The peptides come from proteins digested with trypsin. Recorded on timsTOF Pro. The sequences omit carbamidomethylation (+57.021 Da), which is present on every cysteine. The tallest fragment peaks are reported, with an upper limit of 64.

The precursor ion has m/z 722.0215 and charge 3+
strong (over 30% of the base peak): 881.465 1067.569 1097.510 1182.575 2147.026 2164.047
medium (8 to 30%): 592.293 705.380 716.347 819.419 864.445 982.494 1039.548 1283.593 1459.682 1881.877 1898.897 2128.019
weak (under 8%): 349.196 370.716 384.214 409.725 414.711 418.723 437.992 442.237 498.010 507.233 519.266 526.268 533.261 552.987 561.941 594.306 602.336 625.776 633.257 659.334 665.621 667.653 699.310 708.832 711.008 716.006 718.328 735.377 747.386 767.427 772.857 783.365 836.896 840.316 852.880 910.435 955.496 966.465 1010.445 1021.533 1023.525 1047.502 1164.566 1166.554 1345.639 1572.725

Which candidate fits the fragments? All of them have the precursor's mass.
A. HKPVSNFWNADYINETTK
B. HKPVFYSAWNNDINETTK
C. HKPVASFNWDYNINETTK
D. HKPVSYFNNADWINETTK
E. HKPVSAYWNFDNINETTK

Option: C; peptide: HKPVASFNWDYNINETTK. b and y ions matched in the spectrum: 4 for A, 4 for B, 14 for C, 4 for D and 7 for E.

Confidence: high
Identified fragments: [(2164.047, "precursor"), (1182.575, "b10"), (1097.510, "y9"), (881.465, "b8"), (592.293, "y5"), (819.419, "y7"), (982.494, "y8"), (1881.877, "y16-NH3"), (1459.682, "b12"), (864.445, "b8-NH3"), (1898.897, "y16"), (705.380, "y6"), (1283.593, "y10"), (716.347, "precursor-NH3 3+"), (602.336, "b6-H2O"), (384.214, "b7 2+"), (772.857, "y12 2+"), (767.427, "b7"), (1164.566, "b10-H2O"), (1345.639, "b11")]